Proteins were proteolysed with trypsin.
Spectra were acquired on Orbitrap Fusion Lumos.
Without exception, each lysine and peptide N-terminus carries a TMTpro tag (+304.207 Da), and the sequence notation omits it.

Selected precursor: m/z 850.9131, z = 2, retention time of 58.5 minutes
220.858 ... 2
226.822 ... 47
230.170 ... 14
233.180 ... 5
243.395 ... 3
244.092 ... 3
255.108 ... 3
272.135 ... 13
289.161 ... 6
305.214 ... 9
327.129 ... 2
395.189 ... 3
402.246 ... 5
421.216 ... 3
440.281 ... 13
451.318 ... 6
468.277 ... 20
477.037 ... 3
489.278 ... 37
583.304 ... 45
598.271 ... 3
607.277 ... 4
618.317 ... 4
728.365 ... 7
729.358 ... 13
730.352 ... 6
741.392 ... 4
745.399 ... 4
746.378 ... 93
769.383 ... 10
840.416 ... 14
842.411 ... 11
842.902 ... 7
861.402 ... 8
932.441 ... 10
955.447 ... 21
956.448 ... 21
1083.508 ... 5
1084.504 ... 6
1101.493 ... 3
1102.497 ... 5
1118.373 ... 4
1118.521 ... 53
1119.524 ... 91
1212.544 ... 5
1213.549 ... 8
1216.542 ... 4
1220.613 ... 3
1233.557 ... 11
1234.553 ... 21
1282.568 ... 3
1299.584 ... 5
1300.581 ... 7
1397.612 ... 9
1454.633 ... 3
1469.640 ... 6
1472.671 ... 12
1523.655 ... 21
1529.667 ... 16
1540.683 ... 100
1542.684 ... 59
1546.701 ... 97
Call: YDWADQESLNR, 99%
PTMs: only the fixed ones; Formula: C68[13C]7H110N18[15N]2O25; Mass error: -0.6 ppm; Intensity explained: 43%; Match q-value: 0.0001; Measured neutral mass: 1699.812 Da; Residues whose order the peaks leave open: N10-R11
Fragment assignments: 289.161 = y(2) | 402.246 = y(3) | 489.278 = y(4) | 618.317 = y(5) | 746.378 = y(6) | 861.402 = y(7) | 932.441 = y(8) | 1118.521 = y(9) | 1233.557 = y(10) | 468.277 = b(1) | 583.304 = b(2) | 769.383 = b(3) | 840.416 = b(4) | 955.447 = b(5) | 1083.508 = b(6) | 1212.544 = b(7) | 1299.584 = b(8) | 272.135 = y(2)-17 | 728.365 = y(6)-18 | 729.358 = y(6)-17 | 1101.493 = y(9)-17 | 440.281 = a(1) | 741.392 = a(3) | 244.092 = DQ internal | 305.214 = intact tag | 956.448 = b(5) 13C | 1084.504 = b(6) 13C | 1300.581 = b(8) 13C